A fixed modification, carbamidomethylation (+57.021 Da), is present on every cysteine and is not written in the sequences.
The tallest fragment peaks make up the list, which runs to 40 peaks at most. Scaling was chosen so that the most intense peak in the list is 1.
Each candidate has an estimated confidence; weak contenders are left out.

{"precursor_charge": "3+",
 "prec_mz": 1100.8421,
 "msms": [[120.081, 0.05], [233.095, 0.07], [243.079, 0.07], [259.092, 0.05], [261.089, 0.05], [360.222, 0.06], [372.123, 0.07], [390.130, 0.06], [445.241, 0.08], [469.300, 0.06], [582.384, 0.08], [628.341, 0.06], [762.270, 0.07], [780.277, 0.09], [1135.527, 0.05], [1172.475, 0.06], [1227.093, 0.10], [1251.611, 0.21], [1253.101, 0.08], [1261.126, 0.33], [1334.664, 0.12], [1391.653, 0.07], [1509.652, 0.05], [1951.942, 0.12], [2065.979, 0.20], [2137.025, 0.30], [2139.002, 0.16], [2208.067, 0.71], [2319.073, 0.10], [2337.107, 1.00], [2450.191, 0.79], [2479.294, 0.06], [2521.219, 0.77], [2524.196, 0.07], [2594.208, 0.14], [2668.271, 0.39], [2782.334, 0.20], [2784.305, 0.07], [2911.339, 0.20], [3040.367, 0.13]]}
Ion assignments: 1951.942 [y16]; 2065.979 [y17 +N]; 2137.025 [y18 +A]; 2208.067 [y19 +A]; 2337.107 [y20 +E]; 2450.191 [y21 +L]; 2521.219 [y22 +A]; 1261.126 [y22++]; 2668.271 [y23 +F]; 1334.664 [y23++]; 2782.334 [y24 +N]; 1391.653 [y24++]; 2911.339 [y25 +E]; 3040.367 [y26 +E]; 261.089 [b2 +EM]; 390.130 [b3 +E]; 780.277 [b6 +ENF]; 2319.073 [y20-H2O]; 243.079 [b2-H2O]; 372.123 [b3-H2O]; 762.270 [b6-H2O]; 233.095 [a2]; 259.092 [int(EE)]; 120.081 [imm. F]
Plausible peptides:
* EMEENFALEAANYQDTIGRLQDEIQNMK (high)
Chemical formula: C139H218N38O51S2
Calculated mass: 3299.5075 Da
Precursor error: -0.9 ppm
Bonds covered: 11 of 27
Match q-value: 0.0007

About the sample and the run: Species listed for the study: Homo sapiens and Mus musculus. Sample details: method: HCD, Orbitrap MS/MS peak list (MaxQuant). The sample was digested using trypsin. The software merged each recognised isotope cluster into one peak at charge 1.